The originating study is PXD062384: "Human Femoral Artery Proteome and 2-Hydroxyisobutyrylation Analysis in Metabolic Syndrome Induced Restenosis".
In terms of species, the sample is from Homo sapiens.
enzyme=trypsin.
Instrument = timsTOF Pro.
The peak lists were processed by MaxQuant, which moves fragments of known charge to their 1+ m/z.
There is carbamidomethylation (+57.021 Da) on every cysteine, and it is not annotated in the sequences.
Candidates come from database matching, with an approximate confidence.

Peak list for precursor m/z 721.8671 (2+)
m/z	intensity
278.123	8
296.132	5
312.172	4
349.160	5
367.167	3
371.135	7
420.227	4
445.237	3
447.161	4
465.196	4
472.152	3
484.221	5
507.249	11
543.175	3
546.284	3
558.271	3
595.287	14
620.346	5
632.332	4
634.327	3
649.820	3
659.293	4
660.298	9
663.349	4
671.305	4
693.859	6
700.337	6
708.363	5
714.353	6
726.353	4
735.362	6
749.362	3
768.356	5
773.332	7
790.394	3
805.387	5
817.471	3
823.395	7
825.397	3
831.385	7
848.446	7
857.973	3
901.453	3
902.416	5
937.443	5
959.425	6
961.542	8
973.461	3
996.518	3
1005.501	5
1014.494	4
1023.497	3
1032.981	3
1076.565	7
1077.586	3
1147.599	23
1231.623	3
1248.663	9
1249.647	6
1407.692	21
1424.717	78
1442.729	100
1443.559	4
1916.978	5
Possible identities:
1. GHTADLLDLSWSK (0.99)
Calculated monoisotopic mass: 1441.7201 Da
Matched intensity: 47%
Backbone bonds with an ion: 9 of 12
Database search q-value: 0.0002
Protein match: WD repeat-containing protein 44 (WDR44, Q5JSH3)
Protein positions: 605-617
Organism: Homo sapiens
Order not shown by the fragments: G1-H2, W11-K13
Matched peaks: 420.227 = y3; 507.249 = y4; 620.346 = y5; 735.362 = y6; 848.446 = y7; 961.542 = y8; 1076.565 = y9; 1147.599 = y10; 1248.663 = y11; 296.132 = b3; 367.167 = b4; 595.287 = b6; 708.363 = b7; 823.395 = b8; 1023.497 = b10; 1231.623 = y11-NH3; 278.123 = b3-H2O; 349.160 = b4-H2O; 805.387 = b8-H2O; 1005.501 = b10-H2O; 1442.729 = parent